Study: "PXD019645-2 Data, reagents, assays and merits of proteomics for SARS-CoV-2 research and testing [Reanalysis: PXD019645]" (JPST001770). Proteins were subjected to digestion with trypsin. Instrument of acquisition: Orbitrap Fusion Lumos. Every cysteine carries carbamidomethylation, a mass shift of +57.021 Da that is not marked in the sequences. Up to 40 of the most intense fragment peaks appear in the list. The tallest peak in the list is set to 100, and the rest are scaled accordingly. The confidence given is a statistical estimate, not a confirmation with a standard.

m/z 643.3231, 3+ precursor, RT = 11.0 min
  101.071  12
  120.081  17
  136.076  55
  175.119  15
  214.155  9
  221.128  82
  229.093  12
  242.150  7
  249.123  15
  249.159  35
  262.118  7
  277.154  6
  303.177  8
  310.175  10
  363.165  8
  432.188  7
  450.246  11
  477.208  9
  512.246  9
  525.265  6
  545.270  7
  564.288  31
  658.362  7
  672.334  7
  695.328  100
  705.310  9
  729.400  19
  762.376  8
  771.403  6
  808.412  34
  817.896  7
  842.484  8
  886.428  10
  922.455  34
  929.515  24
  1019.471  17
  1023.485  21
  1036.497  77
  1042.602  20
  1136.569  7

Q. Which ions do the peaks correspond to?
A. y2 +YK at 310.175; y4 +SQ at 525.265; y5 +F at 672.334; y6 +V at 771.403; y7 +D at 886.428; y8 +H at 1023.485; y8(2+) at 512.246; y9 +I at 1136.569; y13(2+) at 762.376; b2 +YL at 277.154; y14-17(2+) at 817.896; a2 at 249.159; int. FSQ at 363.165; int. QAIH at 450.246; imm Q at 101.071; imm F at 120.081; imm Y at 136.076

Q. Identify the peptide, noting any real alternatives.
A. YLQSTQAIHDVFSQYK
Reliability: 0.99
Other contenders: none

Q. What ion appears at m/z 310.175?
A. m/z 310.175 = y2; the last 2 residues (YK), charge 1+.

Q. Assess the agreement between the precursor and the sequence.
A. -0.1 ppm, based on a calculated m/z of 643.3231.